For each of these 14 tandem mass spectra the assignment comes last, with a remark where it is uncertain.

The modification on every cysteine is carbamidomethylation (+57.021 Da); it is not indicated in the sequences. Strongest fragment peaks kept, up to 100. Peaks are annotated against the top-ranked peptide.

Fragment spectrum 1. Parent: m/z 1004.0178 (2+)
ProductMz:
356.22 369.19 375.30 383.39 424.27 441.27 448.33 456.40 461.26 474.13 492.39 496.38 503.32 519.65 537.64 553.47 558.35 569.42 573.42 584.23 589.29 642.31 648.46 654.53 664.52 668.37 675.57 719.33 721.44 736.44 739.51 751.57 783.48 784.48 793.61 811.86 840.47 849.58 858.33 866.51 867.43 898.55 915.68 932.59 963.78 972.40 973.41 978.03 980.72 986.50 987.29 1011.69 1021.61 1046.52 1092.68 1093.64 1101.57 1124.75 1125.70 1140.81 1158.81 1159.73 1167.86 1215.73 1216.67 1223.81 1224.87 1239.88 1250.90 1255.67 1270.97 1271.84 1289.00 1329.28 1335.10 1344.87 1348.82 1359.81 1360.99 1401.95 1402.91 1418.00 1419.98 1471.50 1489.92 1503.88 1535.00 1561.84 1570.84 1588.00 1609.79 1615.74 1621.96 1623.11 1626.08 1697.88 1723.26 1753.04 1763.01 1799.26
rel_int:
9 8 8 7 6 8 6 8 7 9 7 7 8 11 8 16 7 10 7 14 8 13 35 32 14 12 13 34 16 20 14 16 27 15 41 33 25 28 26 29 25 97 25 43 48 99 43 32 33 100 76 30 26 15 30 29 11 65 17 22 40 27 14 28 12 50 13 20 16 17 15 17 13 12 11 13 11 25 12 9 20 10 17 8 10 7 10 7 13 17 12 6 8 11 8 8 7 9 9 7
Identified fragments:
* 441.27 = b4-NH3
* 589.29 = b5
* 648.46 = y5
* 719.33 = y6 or b6-NH3
* 736.44 = b6
* 849.58 = b7
* 915.68 = y8
* 986.50 = y9
* 1021.61 = b9
* 1092.68 = b10
* 1101.57 = y10
* 1140.81 = y11-H2O
* 1158.81 = y11
* 1159.73 = y11 isotope
* 1271.84 = y12
* 1359.81 = b13
* 1360.99 = b13 isotope
* 1401.95 = y13-NH3
Assignment: KAEEMFLGDAPVAPIYQK (confidence 0.99)
Mass error: +1.4 ppm
Bonds covered: 7 of 17
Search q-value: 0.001

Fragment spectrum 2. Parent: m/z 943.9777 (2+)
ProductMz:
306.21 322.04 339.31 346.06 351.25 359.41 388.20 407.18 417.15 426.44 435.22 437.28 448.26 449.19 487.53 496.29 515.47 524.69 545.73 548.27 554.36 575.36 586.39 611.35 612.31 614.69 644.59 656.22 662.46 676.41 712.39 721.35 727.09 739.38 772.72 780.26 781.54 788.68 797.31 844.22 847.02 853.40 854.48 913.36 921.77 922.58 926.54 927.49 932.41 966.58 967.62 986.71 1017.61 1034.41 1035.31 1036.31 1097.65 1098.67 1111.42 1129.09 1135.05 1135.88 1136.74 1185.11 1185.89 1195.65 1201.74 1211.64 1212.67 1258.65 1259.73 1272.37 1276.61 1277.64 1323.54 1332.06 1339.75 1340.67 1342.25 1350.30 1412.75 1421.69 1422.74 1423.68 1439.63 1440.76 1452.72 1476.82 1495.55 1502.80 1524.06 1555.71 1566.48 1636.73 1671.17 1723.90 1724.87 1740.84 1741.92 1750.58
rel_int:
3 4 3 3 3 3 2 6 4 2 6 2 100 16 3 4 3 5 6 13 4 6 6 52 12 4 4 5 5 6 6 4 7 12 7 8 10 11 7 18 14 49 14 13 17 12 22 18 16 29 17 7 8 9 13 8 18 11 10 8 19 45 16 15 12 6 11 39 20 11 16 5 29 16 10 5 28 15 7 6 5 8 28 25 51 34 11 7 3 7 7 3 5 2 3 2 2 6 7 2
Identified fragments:
* 351.25 = y3
* 407.18 = a4
* 417.15 = b4-H2O
* 435.22 = b4
* 448.26 = y4
* 449.19 = y4 isotope
* 548.27 = b5
* 611.35 = y5
* 612.31 = y5 isotope
* 676.41 = b6
* 721.35 = y6-H2O
* 727.09 = y12 2+
* 739.38 = y6
* 844.22 = y14 2+
* 853.40 = y7
* 854.48 = y7 isotope
* 966.58 = y8
* 967.62 = y8 isotope
* 1017.61 = b9-NH3
* 1034.41 = b9
* 1097.65 = y9
* 1098.67 = y9 isotope
* 1211.64 = y10
* 1212.67 = y10 isotope
* 1258.65 = b11-H2O
* 1259.73 = b11-NH3
* 1276.61 = b11
* 1277.64 = b11 isotope
* 1339.75 = y11
* 1340.67 = y11 isotope
* 1421.69 = b12-H2O
* 1422.74 = b12-NH3
* 1423.68 = b12-NH3 isotope
* 1439.63 = b12
* 1440.76 = b12 isotope
* 1452.72 = y12
* 1723.90 = b15-NH3
* 1724.87 = b15-NH3 isotope
* 1740.84 = b15
* 1741.92 = b15 isotope
Assignment: LSYALQNMLNQYPGFK (confidence 0.99)
Mass error: +0.6 ppm
Bonds covered: 12 of 15
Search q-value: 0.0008

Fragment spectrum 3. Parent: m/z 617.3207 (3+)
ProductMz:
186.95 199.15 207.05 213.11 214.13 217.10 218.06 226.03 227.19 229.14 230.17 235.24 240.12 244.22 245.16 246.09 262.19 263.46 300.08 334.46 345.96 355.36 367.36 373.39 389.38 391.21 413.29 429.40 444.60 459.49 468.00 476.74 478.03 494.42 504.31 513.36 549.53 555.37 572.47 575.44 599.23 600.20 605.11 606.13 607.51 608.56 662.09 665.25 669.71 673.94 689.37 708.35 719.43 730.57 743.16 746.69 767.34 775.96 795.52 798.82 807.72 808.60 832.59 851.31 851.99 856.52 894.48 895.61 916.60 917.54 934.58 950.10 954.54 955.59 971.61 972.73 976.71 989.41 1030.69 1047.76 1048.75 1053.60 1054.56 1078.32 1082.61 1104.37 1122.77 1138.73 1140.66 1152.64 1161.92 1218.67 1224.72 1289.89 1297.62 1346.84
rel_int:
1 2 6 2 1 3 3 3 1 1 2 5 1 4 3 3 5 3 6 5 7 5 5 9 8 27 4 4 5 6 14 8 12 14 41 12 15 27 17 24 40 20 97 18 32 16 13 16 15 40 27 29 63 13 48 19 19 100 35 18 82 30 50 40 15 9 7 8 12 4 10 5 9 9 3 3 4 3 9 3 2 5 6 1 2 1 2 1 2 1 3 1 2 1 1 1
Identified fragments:
* 244.22 = y2-H2O
* 262.19 = y2
* 300.08 = b3
* 391.21 = y3
* 413.29 = b4
* 468.00 = y8 2+
* 504.31 = y4
* 555.37 = y14 3+
* 572.47 = b10-H2O 2+
* 575.44 = y5
* 662.09 = y11 2+
* 665.25 = b12-H2O 2+ or b12-NH3 2+
* 673.94 = b12 2+
* 689.37 = y6
* 719.43 = y12 2+
* 730.57 = b13 2+
* 775.96 = y13 2+
* 832.59 = y14 2+
* 916.60 = b8
* 917.54 = b8 isotope
* 934.58 = y8
* 1030.69 = b9
Assignment: ADIIDKLFNMNAIESR (confidence 0.99)
Mass error: -0.1 ppm
Bonds covered: 11 of 15
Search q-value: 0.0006

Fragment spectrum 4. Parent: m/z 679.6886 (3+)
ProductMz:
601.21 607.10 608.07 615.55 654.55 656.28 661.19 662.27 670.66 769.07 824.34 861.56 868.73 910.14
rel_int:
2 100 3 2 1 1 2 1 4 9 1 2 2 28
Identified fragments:
* 607.10 = y17 3+
* 769.07 = y14 2+
* 861.56 = y16 2+
* 910.14 = y17 2+
Assignment: AFPGQPSIAHDSNIEGLKR (confidence 0.60)

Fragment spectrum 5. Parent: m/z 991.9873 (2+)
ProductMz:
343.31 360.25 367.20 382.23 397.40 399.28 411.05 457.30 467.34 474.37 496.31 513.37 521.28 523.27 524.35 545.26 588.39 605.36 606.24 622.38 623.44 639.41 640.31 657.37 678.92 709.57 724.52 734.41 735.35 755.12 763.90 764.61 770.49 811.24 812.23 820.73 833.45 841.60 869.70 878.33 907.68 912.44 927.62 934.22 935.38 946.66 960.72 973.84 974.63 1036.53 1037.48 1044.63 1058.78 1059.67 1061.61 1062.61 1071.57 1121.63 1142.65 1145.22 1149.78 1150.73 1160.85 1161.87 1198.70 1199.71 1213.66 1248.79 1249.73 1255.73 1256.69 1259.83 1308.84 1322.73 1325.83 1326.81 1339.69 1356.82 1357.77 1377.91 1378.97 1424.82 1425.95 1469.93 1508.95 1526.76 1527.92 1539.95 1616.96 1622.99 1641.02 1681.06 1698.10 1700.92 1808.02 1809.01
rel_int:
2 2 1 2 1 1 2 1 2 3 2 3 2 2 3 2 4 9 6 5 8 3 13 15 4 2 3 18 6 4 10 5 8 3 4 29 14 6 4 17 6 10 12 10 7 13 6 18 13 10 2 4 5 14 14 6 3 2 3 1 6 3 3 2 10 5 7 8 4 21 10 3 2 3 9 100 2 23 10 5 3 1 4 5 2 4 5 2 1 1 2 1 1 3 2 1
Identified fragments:
* 474.37 = y4
* 496.31 = b5-NH3
* 513.37 = b5
* 588.39 = y5-NH3
* 605.36 = y5
* 678.92 = y12 2+
* 709.57 = b7-H2O
* 734.41 = y6
* 735.35 = y6 isotope
* 763.90 = y14 2+
* 820.73 = y15 2+
* 833.45 = y7
* 878.33 = y16 2+
* 946.66 = y8
* 1036.53 = b10
* 1037.48 = b10 isotope
* 1044.63 = y9-NH3
* 1061.61 = y9
* 1062.61 = y9 isotope
* 1149.78 = b11
* 1150.73 = b11 isotope
* 1198.70 = y10
* 1199.71 = y10 isotope
* 1248.79 = b12
* 1249.73 = b12 isotope
* 1255.73 = y11
* 1256.69 = y11 isotope
* 1339.69 = y12-NH3
* 1356.82 = y12
* 1357.77 = y12 isotope
* 1377.91 = b13
* 1378.97 = b13 isotope
* 1469.93 = y13
* 1508.95 = b14
* 1526.76 = y14
* 1527.92 = y14 isotope
* 1808.02 = b17
* 1809.01 = b17 isotope
Assignment: LNDLGLTGHDIVEMNGQR via the M+1 peak (confidence 0.90)
Bonds covered: 14 of 17

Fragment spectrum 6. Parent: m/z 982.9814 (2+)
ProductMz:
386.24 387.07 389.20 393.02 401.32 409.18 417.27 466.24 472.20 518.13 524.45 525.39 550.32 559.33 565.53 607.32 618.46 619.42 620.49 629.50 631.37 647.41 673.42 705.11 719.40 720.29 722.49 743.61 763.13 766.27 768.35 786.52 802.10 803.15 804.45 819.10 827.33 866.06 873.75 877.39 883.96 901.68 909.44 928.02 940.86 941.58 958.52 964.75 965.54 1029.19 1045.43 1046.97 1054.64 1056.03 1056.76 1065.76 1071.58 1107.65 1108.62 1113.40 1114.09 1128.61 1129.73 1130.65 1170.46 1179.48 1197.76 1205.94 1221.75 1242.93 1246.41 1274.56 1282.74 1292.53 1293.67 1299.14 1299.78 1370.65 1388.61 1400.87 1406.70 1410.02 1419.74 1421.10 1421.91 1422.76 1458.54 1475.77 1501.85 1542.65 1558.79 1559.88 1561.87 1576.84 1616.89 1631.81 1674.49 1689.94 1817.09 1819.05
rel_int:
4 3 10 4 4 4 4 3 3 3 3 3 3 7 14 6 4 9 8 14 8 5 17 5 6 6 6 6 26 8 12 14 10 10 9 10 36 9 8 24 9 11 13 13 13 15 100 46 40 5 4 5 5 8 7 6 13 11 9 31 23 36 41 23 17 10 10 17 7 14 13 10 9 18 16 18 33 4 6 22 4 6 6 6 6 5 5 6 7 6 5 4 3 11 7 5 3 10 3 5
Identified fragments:
* 389.20 = y3
* 559.33 = y5
* 673.42 = y6
* 786.52 = y7
* 866.06 = y17 2+
* 877.39 = b9-NH3
* 901.68 = y8
* 941.58 = y9-NH3
* 958.52 = y9
* 1054.64 = y10-NH3
* 1071.58 = y10
* 1128.61 = y11
* 1179.48 = b12
* 1242.93 = y12
* 1274.56 = b13-H2O
* 1282.74 = y13-NH3
* 1292.53 = b13
* 1293.67 = b13 isotope
* 1299.78 = y13
* 1388.61 = b14-H2O
* 1400.87 = y14
* 1406.70 = b14
* 1501.85 = y15
* 1558.79 = b16-H2O
* 1576.84 = b16
* 1616.89 = y16
* 1689.94 = b17
* 1819.05 = b18
Assignment: SFNDTTGNGIGDINGIIEK (confidence 0.99)
Mass error: -0.2 ppm
Bonds covered: 16 of 18
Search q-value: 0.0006

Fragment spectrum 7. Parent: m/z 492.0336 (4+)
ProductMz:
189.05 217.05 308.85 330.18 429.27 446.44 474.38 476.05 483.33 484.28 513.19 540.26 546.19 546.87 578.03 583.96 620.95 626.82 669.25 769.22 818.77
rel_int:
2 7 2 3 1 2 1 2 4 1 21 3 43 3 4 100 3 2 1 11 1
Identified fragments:
* 189.05 = a2
* 217.05 = b2
* 308.85 = y5 2+
* 330.18 = b3
* 429.27 = b4
* 513.19 = y13 3+
* 546.19 = y14 3+
* 583.96 = y15 3+
* 626.82 = y16 3+
* 769.22 = y13 2+
Assignment: SEIVSLNHQILDLLSKR (confidence 0.90)
Mass error: -0.1 ppm
Bonds covered: 5 of 16
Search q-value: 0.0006

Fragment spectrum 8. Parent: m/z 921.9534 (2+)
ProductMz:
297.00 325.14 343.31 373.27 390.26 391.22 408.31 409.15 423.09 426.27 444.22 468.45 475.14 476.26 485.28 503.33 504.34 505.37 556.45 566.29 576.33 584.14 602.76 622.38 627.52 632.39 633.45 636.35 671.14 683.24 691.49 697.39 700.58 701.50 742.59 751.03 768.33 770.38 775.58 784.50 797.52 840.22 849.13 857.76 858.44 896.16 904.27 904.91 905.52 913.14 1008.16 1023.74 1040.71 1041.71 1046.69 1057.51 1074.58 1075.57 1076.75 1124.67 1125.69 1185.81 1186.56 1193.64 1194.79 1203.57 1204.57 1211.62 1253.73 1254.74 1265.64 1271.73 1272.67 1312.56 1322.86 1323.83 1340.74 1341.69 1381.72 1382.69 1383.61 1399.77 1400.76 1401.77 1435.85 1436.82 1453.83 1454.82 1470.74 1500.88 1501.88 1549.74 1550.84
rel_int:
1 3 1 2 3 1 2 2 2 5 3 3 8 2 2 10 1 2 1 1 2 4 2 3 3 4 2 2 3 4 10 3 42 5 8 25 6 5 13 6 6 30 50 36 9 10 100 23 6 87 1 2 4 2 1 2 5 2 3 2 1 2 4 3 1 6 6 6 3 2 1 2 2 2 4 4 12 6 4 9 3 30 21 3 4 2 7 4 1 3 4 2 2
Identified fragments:
* 325.14 = b3-H2O
* 390.26 = y3
* 426.27 = b4-H2O
* 444.22 = b4
* 503.33 = y4
* 504.34 = y4 isotope
* 622.38 = b6-H2O
* 632.39 = y5
* 691.49 = y11-H2O 2+
* 700.58 = y11 2+
* 751.03 = y12 2+
* 775.58 = b13-H2O 2+ or a7
* 849.13 = b14 2+
* 857.76 = y14 2+
* 913.14 = p-H2O 2+
* 1040.71 = y8
* 1041.71 = y8 isotope
* 1074.58 = b9
* 1075.57 = b9 isotope
* 1186.56 = y9-NH3
* 1193.64 = b10-H2O
* 1194.79 = b10-H2O isotope
* 1203.57 = y9
* 1204.57 = y9 isotope
* 1211.62 = b10
* 1340.74 = b11
* 1341.69 = b11 isotope
* 1381.72 = y11-H2O
* 1382.69 = y11-NH3
* 1383.61 = y11-NH3 isotope
* 1399.77 = y11
* 1400.76 = y11 isotope
* 1435.85 = b12-H2O
* 1453.83 = b12
* 1454.82 = b12 isotope
* 1500.88 = y12
Assignment: ENVTPVYDRHELNEK (confidence 0.99)
Mass error: +0.8 ppm
Bonds covered: 10 of 14
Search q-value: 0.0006

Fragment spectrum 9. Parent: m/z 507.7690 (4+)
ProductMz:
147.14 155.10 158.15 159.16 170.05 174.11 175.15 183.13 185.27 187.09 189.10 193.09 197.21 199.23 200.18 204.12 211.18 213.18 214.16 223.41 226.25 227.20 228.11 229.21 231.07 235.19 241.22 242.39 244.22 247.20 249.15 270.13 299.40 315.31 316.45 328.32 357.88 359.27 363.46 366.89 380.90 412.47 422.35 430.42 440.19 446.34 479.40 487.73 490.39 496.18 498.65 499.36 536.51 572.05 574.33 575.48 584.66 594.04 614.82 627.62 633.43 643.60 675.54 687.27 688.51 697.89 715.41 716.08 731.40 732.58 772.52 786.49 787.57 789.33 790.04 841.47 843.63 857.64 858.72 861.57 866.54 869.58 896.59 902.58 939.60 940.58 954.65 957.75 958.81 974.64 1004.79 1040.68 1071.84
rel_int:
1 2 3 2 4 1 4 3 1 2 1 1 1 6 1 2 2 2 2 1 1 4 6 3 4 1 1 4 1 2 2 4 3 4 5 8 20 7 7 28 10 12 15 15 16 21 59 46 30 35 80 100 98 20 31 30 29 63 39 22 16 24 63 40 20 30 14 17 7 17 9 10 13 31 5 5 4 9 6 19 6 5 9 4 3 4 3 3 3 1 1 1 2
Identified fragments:
* 158.15 = b2 2+
* 175.15 = y3 2+
* 315.31 = b2
* 366.89 = y7 2+
* 446.34 = y4
* 479.40 = b8 2+
* 487.73 = y9 2+
* 536.51 = y10 2+
* 572.05 = y16 3+
* 574.33 = y5
* 584.66 = b10 2+
* 594.04 = y11 2+
* 614.82 = y17 3+
* 643.60 = y12 2+
* 675.54 = y6
* 687.27 = y13 2+
* 732.58 = y7
* 789.33 = y15 2+
* 857.64 = y16 2+
* 861.57 = y8
* 939.60 = b8-H2O
* 940.58 = b8-NH3
* 974.64 = y9
Assignment: WKHFGSVDPIEGTKPTTK (confidence 0.99)
Mass error: -0.4 ppm
Bonds covered: 14 of 17
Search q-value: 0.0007

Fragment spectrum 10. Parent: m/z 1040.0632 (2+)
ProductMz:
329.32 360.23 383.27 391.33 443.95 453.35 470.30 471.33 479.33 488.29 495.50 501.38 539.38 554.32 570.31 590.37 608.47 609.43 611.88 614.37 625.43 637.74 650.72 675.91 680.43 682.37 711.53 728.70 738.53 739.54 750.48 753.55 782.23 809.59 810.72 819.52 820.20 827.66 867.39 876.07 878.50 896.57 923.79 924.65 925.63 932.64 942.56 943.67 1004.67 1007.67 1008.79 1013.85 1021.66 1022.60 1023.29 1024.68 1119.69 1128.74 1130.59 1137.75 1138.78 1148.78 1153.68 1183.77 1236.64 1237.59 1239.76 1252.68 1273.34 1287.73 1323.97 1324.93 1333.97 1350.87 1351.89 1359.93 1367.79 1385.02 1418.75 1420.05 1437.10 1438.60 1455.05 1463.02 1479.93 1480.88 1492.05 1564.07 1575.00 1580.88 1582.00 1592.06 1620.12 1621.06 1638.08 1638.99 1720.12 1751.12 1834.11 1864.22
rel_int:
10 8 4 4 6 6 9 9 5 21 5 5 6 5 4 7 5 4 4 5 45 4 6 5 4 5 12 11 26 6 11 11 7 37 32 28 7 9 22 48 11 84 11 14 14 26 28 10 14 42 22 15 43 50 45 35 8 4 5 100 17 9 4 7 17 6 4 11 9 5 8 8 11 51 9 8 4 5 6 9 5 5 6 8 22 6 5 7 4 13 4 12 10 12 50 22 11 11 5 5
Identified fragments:
* 329.32 = b3
* 360.23 = y3
* 470.30 = y4-H2O
* 488.29 = y4
* 608.47 = y5-NH3
* 625.43 = y5
* 675.91 = y12 2+
* 711.53 = b7-H2O
* 738.53 = y6
* 739.54 = y6 isotope
* 809.59 = y7
* 819.52 = y15 2+
* 876.07 = y16 2+
* 878.50 = y8-H2O
* 896.57 = y8
* 923.79 = y17-H2O 2+
* 924.65 = b9-H2O
* 932.64 = y17 2+
* 942.56 = b9
* 943.67 = b9 isotope
* 1007.67 = y9-NH3
* 1008.79 = y9-NH3 isotope
* 1024.68 = y9
* 1119.69 = y10-H2O
* 1137.75 = y10
* 1138.78 = y10 isotope
* 1183.77 = b11
* 1252.68 = b12-H2O
* 1350.87 = y12
* 1351.89 = y12 isotope
* 1479.93 = y13
* 1480.88 = y13 isotope
* 1575.00 = b15-NH3
* 1580.88 = y14
* 1582.00 = y14 isotope
* 1592.06 = b15
* 1638.08 = y15
* 1638.99 = y15 isotope
* 1720.12 = b16
* 1751.12 = y16
* 1834.11 = b17
* 1864.22 = y17
Assignment: TNIIGTENVLQSAIHQNVK (confidence 0.99)
Mass error: -0.1 ppm
Bonds covered: 15 of 18
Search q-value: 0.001

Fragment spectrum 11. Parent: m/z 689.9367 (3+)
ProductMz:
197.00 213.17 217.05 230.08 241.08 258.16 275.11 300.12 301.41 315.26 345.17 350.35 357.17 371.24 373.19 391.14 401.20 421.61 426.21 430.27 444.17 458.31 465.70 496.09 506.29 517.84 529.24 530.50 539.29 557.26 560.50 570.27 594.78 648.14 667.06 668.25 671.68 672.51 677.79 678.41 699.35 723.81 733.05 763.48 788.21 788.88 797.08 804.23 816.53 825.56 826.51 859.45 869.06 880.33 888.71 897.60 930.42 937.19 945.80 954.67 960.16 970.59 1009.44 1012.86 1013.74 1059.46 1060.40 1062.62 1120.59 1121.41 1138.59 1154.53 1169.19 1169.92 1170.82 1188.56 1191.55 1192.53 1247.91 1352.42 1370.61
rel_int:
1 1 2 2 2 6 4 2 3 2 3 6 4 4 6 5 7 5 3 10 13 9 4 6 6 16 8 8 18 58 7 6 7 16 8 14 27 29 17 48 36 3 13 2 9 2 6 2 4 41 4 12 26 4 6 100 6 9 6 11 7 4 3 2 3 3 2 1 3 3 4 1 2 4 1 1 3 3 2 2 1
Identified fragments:
* 258.16 = b2-NH3
* 275.11 = b2
* 350.35 = y6 2+
* 401.20 = b4-H2O
* 430.27 = y7 2+
* 458.31 = b5-H2O
* 465.70 = y8 2+
* 530.50 = y9 2+
* 594.78 = y10 2+
* 668.25 = y11 2+
* 699.35 = y6
* 733.05 = y12 2+
* 788.21 = y13-H2O 2+ or y13-NH3 2+
* 797.08 = y13 2+
* 825.56 = y14 2+
* 859.45 = y7
* 869.06 = y15 2+
* 880.33 = b8
* 897.60 = y16 2+
* 930.42 = y8
* 954.67 = y17 2+
* 1009.44 = b9
* 1059.46 = y9
* 1060.40 = y9 isotope
* 1121.41 = b10-NH3
* 1138.59 = b10
* 1188.56 = y10
* 1191.55 = b11-H2O
Assignment: CNGSGQEFEEACPTCHGK (confidence 0.99)
Mass error: +0.1 ppm
Bonds covered: 12 of 17
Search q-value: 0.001

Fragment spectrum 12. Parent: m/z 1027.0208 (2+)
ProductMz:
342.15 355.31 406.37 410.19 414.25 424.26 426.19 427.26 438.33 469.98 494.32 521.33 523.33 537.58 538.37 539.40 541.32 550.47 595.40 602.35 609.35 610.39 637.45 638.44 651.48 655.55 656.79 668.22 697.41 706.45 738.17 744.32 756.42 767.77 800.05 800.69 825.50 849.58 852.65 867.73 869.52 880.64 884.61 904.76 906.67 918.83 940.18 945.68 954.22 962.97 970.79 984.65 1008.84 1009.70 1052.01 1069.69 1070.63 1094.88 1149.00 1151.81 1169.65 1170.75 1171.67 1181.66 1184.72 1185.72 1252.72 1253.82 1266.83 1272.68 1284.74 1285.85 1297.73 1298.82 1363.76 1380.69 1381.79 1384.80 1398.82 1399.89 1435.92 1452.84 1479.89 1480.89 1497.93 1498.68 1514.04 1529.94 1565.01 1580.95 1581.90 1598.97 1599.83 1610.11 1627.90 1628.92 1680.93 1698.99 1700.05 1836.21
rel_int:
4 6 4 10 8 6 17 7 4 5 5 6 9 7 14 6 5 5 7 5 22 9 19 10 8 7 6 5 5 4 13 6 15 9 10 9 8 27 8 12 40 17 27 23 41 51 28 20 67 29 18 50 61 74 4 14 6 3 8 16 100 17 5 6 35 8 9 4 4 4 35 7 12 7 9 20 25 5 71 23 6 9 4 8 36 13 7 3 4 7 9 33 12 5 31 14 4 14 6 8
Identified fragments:
* 355.31 = y3
* 438.33 = b5-NH3
* 523.33 = y5-H2O
* 538.37 = b6-H2O
* 541.32 = y5
* 637.45 = b7-H2O
* 651.48 = y6-H2O
* 655.55 = b7
* 756.42 = y7
* 800.05 = y15 2+
* 849.58 = y16 2+
* 852.65 = y8-NH3
* 869.52 = y8
* 884.61 = b9
* 906.67 = y17 2+
* 918.83 = b18 2+
* 954.22 = b19 2+
* 970.79 = y19 2+
* 984.65 = y9
* 1069.69 = b11
* 1070.63 = b11 isotope
* 1151.81 = y11-H2O
* 1169.65 = y11
* 1170.75 = y11 isotope
* 1184.72 = b12
* 1185.72 = b12 isotope
* 1266.83 = y12-H2O
* 1284.74 = y12
* 1285.85 = y12 isotope
* 1297.73 = b13
* 1298.82 = b13 isotope
* 1380.69 = y13-H2O
* 1381.79 = y13-NH3
* 1384.80 = b14
* 1398.82 = y13
* 1399.89 = y13 isotope
* 1479.89 = y14-H2O
* 1480.89 = y14-NH3
* 1497.93 = y14
* 1580.95 = y15-H2O
* 1581.90 = y15-NH3
* 1598.97 = y15
* 1599.83 = y15 isotope
* 1627.90 = b16
* 1628.92 = b16 isotope
* 1698.99 = b17
* 1700.05 = b17 isotope
Assignment: LGANVTVNDGKDLSQDAHAK (confidence 0.99)
Mass error: +1.7 ppm
Bonds covered: 17 of 19
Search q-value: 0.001

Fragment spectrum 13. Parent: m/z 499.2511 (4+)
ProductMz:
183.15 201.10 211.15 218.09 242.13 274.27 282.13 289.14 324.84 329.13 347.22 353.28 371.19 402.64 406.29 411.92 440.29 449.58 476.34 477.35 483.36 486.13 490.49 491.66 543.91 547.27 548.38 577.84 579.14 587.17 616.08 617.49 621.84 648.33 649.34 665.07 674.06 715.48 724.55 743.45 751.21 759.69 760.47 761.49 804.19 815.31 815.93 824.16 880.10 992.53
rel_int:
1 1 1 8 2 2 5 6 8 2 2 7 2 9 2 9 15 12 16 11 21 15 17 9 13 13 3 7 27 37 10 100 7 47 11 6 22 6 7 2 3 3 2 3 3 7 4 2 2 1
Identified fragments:
* 218.09 = y2
* 242.13 = b2
* 347.22 = y3
* 353.28 = b3-NH3
* 411.92 = b10 3+
* 449.58 = b11 3+
* 476.34 = y4
* 483.36 = b12 3+
* 543.91 = b9 2+
* 547.27 = y5
* 548.38 = y5 isotope
* 587.17 = b15-H2O 3+
* 617.49 = b10 2+
* 648.33 = y6
* 649.34 = y6 isotope
* 665.07 = b11-H2O 2+
* 674.06 = b11 2+
* 715.48 = b12-H2O 2+
* 724.55 = b12 2+
* 743.45 = y7-H2O
* 761.49 = y7
* 880.10 = b15-H2O 2+
Assignment: IQKDTDRDNFLTAEEAK (confidence 0.99)
Mass error: +0.0 ppm
Bonds covered: 8 of 16
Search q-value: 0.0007

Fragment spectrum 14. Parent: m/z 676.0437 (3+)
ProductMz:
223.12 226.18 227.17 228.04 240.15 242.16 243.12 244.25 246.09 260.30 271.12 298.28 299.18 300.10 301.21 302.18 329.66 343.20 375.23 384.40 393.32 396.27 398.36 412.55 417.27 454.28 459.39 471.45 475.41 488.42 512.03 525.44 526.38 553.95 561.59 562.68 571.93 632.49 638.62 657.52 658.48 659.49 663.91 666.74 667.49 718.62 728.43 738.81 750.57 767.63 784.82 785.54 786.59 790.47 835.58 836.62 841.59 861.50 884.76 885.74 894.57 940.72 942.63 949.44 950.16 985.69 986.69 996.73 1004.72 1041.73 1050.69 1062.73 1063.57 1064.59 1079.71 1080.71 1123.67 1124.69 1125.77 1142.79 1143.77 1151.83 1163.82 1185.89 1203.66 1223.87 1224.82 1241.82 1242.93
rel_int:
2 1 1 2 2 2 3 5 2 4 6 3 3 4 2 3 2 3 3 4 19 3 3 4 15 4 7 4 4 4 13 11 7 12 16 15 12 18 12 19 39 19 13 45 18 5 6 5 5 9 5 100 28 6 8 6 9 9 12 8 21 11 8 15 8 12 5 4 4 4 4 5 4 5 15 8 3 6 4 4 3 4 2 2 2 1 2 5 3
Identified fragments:
* 244.25 = y2-NH3
* 298.28 = b3-NH3
* 393.32 = y7 2+
* 488.42 = y4
* 571.93 = b11 2+
* 728.43 = b7
* 767.63 = y7-H2O
* 785.54 = y7
* 786.59 = y7 isotope
* 841.59 = b8
* 884.76 = y8
* 885.74 = y8 isotope
* 940.72 = b18 2+ or y18-H2O 2+
* 942.63 = b9
* 949.44 = y18 2+
* 985.69 = y9
* 986.69 = y9 isotope
* 1041.73 = b10
* 1142.79 = b11
* 1143.77 = b11 isotope
* 1185.89 = y11
* 1241.82 = b12
* 1242.93 = b12 isotope
Assignment: KEGNEGLLTVTVPAEKVNK (confidence 0.99)
Mass error: -0.7 ppm
Bonds covered: 8 of 18
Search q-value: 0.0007

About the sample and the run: The sample analysed here came from Staphylococcus aureus subsp. aureus str. Newman. Proteins were proteolysed with trypsin. Low-resolution MS/MS; allow 0.5 m/z on fragment masses.